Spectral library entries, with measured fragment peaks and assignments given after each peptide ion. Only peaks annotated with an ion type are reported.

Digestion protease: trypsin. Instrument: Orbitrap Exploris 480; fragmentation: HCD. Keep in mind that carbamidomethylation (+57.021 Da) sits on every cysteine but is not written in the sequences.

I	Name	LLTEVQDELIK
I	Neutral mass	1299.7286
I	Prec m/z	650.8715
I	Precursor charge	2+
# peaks
(1074.569) 946 <y9>
(973.517) 282 <y8>
(844.471) 621 <y7>
(745.402) 482 <y6>
(642.352) 164 <p-NH3++>
(641.862) 180 <p-H2O++>
(260.196) 223 <y2>
(227.175) 489 <b2>
(199.180) 1000 <a2>
(147.113) 663 <y1>
(130.086) 324 <y1-NH3>
(129.102) 954 <y1-H2O>
(102.055) 218 <Imm-E>
Estimated probability: 0.99

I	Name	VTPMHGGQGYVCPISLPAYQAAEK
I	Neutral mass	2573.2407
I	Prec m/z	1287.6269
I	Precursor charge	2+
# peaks
(1547.791) 108 <y14 iso1>
(1546.797) 64 <y14>
(1498.699) 239 <b14 iso1>
(1497.698) 140 <b14>
(1448.725) 273 <y13 iso1>
(1447.725) 167 <y13>
(1128.530) 260 <b11 iso1>
(1127.530) 242 <b11>
(1077.556) 223 <y10>
(1029.462) 149 <b10 iso1>
(1028.461) 141 <b10>
(990.523) 135 <y9>
(877.439) 1000 <y8>
(865.398) 74 <b9>
(808.375) 143 <b8>
(780.385) 54 <y7>
(709.350) 131 <y6>
(623.296) 73 <b6>
(602.290) 62 <int(PAYQAA)>
(566.274) 160 <b5>
(546.287) 154 <y5>
(538.279) 75 <a5>
(531.255) 69 <int(PAYQA)>
(460.218) 81 <int(PAYQ)>
(418.229) 207 <y4>
(347.192) 134 <y3>
(280.165) 54 <b3-H2O>
(276.155) 60 <y2>
(147.113) 54 <y1>
(110.071) 84 <Imm-H>
Estimated probability: 0.99

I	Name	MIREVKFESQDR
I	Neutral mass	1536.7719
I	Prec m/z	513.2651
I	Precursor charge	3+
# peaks
(781.351) 495 <y6>
(757.442) 313 <b6>
(647.336) 95 <y10++>
(634.278) 449 <y5>
(629.345) 285 <b5>
(530.274) 156 <b4>
(507.592) 126 <p-NH3+++>
(507.257) 93 <p-H2O+++>
(505.234) 433 <y4>
(504.286) 171 <int(EVKF)>
(452.758) 159 <b7++>
(443.752) 108 <b7-H2O++>
(217.135) 177 <a2>
(201.123) 106 <b3++>
(175.119) 353 <y1>
(120.081) 1000 <Imm-F>
(104.053) 129 <Imm-M>
(102.055) 319 <Imm-E>
Estimated probability: 0.99

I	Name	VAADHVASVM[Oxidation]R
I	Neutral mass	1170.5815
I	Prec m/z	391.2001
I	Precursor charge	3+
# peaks
(678.359) 430 <y6>
(614.362) 403 <y6-CH4SO>
(579.291) 822 <y5>
(536.763) 1000 <y10++>
(515.292) 681 <y5-CH4SO>
(508.253) 184 <y4>
(504.763) 834 <y10-CH4SO++>
(501.244) 350 <y9++>
(494.236) 320 <b5>
(492.239) 92 <y9-H2O++>
(469.245) 263 <y9-CH4SO++>
(465.726) 176 <y8++>
(444.256) 110 <y4-CH4SO>
(433.725) 123 <y8-CH4SO++>
(423.199) 129 <int(ADHV)>
(408.212) 352 <y7++>
(376.213) 284 <y7-CH4SO++>
(324.128) 364 <int(ADH)>
(175.119) 204 <y1>
(171.112) 338 <b2>
(143.118) 638 <a2>
(110.071) 535 <Imm-H>
Estimated probability: 0.99